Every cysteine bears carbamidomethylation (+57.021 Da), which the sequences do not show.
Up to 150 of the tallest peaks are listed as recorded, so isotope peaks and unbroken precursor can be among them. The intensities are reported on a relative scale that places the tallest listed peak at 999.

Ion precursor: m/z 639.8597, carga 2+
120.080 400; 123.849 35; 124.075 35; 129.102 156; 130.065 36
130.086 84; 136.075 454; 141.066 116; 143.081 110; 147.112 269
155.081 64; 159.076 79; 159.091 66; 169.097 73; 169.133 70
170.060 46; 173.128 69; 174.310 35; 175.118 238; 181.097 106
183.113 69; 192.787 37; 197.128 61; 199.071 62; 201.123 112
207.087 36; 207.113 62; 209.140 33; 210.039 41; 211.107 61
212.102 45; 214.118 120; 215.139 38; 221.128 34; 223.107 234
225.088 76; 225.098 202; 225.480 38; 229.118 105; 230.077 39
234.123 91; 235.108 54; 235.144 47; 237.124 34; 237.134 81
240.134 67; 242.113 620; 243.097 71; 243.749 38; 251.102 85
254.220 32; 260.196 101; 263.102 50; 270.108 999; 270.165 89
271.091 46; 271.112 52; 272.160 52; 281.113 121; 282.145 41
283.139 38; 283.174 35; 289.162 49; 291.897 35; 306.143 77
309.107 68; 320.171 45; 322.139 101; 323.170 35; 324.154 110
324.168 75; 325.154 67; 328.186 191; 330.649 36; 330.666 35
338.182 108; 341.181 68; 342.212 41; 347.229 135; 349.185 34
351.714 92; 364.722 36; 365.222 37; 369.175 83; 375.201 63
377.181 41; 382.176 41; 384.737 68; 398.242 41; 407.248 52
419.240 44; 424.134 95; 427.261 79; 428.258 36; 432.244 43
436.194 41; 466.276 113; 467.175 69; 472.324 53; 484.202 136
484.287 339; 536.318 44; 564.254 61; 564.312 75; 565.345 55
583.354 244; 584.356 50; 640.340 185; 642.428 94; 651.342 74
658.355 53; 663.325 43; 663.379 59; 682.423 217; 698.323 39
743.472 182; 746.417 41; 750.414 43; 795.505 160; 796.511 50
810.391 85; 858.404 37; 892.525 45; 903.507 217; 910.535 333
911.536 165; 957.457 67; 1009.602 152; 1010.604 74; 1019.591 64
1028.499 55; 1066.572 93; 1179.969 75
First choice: (+26)-NEVDLVVHSLK (0.90)
PTMs: an acetaldehyde adduct on the N-terminus | Backbone bonds with an ion: 10 of 10 | Precursor neutral mass: 1277.705 Da | Order not fixed by the main ion series: none
Peak assignments:
* 270.108 = b2
* 242.113 = a2
* 484.287 = y4
* 910.535 = y8
* 147.112 = y1
* 583.354 = y5
* 682.423 = y6
* 328.186 = internal-VDL
* 911.536 = y8 isotope
* 795.505 = y7
* 129.102 = y1-H2O
* 1009.602 = y9
* 484.202 = b4
* 347.229 = y3
* 141.066 = b1
* 466.276 = y4-H2O
* 338.182 = internal-HSL
* 260.196 = y2
* 130.086 = y1-NH3
* 369.175 = b3
* 324.168 = internal-VHS
* 1010.604 = y9 isotope
* 467.175 = b4-NH3
* 341.181 = a3
* 565.345 = y5-H2O
* 271.112 = b2 isotope
* 796.511 = y7 isotope
* 584.356 = y5 isotope
* 320.171 = internal-HSL-H2O
* 892.525 = y8-H2O
* 283.174 = y5-H2O++

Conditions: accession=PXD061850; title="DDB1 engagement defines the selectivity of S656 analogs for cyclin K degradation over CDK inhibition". Biological source: Homo sapiens. The study characterises S656, a molecular glue degrader that drives CRL4-dependent degradation of cyclin K, found in a phenotypic screen of primary acute myeloid leukemia specimens. Whole-proteome mass spectrometry compared OCI-AML5 cells treated for 5 hours with 8 µM S656 or DMSO vehicle in biological triplicate. Sample conditions: strain: OCI-AML5; material: cells. Enzyme used for proteolysis: trypsin. MS/MS on Q Exactive HF, fragmentation by HCD.